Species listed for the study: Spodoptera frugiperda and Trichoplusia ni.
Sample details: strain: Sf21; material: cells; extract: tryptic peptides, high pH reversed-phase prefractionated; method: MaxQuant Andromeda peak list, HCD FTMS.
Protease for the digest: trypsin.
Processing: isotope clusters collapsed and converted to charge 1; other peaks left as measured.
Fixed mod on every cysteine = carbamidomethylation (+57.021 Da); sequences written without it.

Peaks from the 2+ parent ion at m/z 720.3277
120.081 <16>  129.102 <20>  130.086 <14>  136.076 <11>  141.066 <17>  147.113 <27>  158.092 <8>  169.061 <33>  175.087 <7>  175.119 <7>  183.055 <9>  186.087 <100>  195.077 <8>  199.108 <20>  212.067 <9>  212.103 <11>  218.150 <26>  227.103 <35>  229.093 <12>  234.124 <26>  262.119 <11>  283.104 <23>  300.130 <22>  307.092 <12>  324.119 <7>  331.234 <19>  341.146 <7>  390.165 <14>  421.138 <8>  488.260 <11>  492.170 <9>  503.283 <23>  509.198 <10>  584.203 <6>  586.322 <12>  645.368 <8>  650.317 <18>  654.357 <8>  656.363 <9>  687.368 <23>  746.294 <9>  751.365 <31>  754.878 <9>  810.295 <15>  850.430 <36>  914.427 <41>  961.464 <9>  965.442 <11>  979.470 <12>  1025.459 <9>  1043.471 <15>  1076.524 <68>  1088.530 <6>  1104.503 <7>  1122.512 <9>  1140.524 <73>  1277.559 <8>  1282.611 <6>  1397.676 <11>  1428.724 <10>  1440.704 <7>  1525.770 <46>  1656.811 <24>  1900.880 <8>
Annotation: 129.102 = y_1-H2O | 130.086 = y_1-NH3 | 136.076 = imm Y | 147.113 = y_1 | 158.092 = a_2 | 169.061 = b_2-NH3 | 186.087 = b_2 | 199.108 = int(PE-CO) | 212.103 = int(NP) | 218.150 = y_2 | 227.103 = int(PE) | 229.093 = int(NN) | 283.104 = b_3-NH3 | 300.130 = b_3 | 331.234 = y_3 | 341.146 = int(NPE) | 390.165 = int(PEY) | 421.138 = int(TM(+15.99)GD) | 503.283 = y_5 | 509.198 = b_5-NH3 | 586.322 = y_6-CH4SO | 650.317 = y_6 | 687.368 = y_7-CH4SO | 751.365 = y_7 | 850.430 = y_8-CH4SO | 914.427 = y_8 | 979.470 = y_9-CH4SO | 1025.459 = y_9-H2O | 1043.471 = y_9 | 1076.524 = y_10-CH4SO | 1122.512 = y_10-H2O | 1140.524 = y_10
Leading candidate: ANNPEYTM(+15.99)GDIAK [99%]
Mods: oxidation on M8
Precursor mass error: +0.7 ppm
Explained intensity: 68%
Cleavages seen: 10 of 12
Residues the ladder does not order: A1-N2, G9-D10